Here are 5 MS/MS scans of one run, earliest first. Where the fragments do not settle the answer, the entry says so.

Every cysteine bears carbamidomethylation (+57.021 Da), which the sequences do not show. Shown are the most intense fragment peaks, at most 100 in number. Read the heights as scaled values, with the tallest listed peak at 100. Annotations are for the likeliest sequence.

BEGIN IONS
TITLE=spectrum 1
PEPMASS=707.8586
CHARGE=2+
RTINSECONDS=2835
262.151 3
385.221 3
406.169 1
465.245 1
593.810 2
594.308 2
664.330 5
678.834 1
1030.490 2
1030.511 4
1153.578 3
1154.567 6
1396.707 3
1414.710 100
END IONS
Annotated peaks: y2 (262.151) | y8 (1030.490) | y9^2 (593.810) | b3 (385.221) | b9 (1153.578) | b4-NH3 (465.245) | precursor (1414.710) | y9^2 isotope (594.308)
Top hit: VERPFFYVDSR
Match probability: 0.90
Elemental formula: C66H95N17O18
Calculated monoisotopic mass: 1413.7041 Da
Matched intensity: 86%

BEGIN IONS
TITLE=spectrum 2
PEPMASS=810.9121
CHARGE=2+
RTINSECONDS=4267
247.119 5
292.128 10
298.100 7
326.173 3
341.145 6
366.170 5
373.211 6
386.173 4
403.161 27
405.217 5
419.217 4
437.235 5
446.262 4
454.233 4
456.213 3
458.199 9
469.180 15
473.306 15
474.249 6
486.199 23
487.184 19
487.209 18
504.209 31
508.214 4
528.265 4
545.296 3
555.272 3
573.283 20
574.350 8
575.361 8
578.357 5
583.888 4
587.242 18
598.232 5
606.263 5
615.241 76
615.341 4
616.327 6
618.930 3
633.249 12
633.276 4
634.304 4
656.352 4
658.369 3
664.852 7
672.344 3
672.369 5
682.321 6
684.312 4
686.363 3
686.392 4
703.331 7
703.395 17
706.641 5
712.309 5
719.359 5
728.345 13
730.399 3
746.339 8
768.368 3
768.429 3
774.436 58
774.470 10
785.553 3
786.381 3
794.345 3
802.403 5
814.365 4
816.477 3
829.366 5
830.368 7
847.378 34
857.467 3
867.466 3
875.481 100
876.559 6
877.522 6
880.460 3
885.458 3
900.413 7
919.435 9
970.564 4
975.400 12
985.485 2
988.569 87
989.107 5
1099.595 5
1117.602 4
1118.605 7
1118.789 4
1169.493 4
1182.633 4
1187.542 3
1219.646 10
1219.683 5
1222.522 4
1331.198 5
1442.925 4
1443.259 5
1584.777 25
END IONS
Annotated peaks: y5 (473.306) | y6 (574.350) | y7 (703.395) | y8 (774.436) | y9 (875.481) | y10 (988.569) | y11 (1117.602) | b3 (403.161) | b4 (504.209) | b5 (633.249) | b6 (746.339) | b7 (847.378) | y7-NH3 (686.363) | y9-H2O (857.467) | y10-H2O (970.564) | y11-H2O (1099.595) | y13-H2O^2 (664.852) | b4-H2O (486.199) | b4-NH3 (487.184) | b5-H2O (615.241) | b7-H2O (829.366) | b7-NH3 (830.368) | b8-H2O (900.413) | precursor-NH3^2 (802.403) | internal-YQ (292.128)
Top hit: (pyro)-QYQTEITAETGLVGK
Match probability: 0.99
Elemental formula: C71H113N17O26
Calculated monoisotopic mass: 1619.8043 Da
Matched intensity: 57%

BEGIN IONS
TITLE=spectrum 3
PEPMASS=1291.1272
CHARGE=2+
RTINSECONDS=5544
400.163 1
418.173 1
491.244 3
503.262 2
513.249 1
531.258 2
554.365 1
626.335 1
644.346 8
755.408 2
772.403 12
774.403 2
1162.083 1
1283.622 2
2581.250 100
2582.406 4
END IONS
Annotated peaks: y4 (491.244) | b4 (418.173) | b5 (531.258) | b6 (644.346) | b7 (772.403) | b4-H2O (400.163) | b5-H2O (513.249) | b6-H2O (626.335) | a5 (503.262) | precursor (2581.250)
Top hit: VCASLLQPSETLEMSVTLMSQEK
Match probability: 0.60

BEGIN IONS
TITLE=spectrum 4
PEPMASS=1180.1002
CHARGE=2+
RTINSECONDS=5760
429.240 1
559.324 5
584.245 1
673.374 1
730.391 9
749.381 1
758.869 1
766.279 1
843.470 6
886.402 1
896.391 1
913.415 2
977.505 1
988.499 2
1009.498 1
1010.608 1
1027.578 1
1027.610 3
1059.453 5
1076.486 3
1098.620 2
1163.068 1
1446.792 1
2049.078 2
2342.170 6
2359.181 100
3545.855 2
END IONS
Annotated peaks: y5 (559.324) | y6 (673.374) | y7 (730.391) | y8 (843.470) | y10 (1027.610) | y11 (1098.620) | y14 (1446.792) | y20 (2049.078) | b8 (913.415) | b9 (1076.486) | b8-NH3 (896.391) | b9-NH3 (1059.453) | precursor (2359.181)
Top hit: YFGNFGNLYNAAAILGNPMIAK
Match probability: 0.90
Elemental formula: C110H163N27O29S
Calculated monoisotopic mass: 2358.1831 Da
Matched intensity: 86%

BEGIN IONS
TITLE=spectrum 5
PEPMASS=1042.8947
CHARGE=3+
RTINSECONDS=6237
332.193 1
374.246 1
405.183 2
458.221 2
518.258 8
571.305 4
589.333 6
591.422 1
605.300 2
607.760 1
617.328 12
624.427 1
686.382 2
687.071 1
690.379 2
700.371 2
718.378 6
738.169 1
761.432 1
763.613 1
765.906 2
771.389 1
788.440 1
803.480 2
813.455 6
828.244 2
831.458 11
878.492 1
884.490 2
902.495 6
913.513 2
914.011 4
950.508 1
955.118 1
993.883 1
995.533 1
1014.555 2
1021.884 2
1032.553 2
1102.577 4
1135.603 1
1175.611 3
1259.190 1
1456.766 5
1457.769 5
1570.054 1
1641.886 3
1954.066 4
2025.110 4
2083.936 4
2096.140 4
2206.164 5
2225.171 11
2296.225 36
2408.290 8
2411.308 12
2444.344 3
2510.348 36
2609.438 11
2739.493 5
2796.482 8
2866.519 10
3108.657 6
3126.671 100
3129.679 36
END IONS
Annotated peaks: y13 (1457.769) | y15 (1641.886) | y17^2 (913.513) | y18 (1954.066) | y19 (2025.110) | y20 (2096.140) | y21 (2225.171) | y22 (2296.225) | y24 (2510.348) | y25 (2609.438) | y28 (2866.519) | b3 (332.193) | b5 (518.258) | b6 (617.328) | b7 (718.378) | b8 (831.458) | b9 (902.495) | b11 (1102.577) | b7-H2O (700.371) | b8-H2O (813.455) | b9-H2O (884.490) | a6 (589.333) | a7 (690.379) | precursor (3126.671) | y17^2 isotope (914.011)
Top hit: FLAGEVTIAEAAQALLASVHM(ox)VTADLEVIK
Match probability: 0.90
Elemental formula: C140H232N34O44S
Calculated monoisotopic mass: 3125.6682 Da
Matched intensity: 68%

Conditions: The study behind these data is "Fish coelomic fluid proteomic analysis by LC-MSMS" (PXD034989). The digestion used trypsin. Note that the instrument was timsTOF Pro.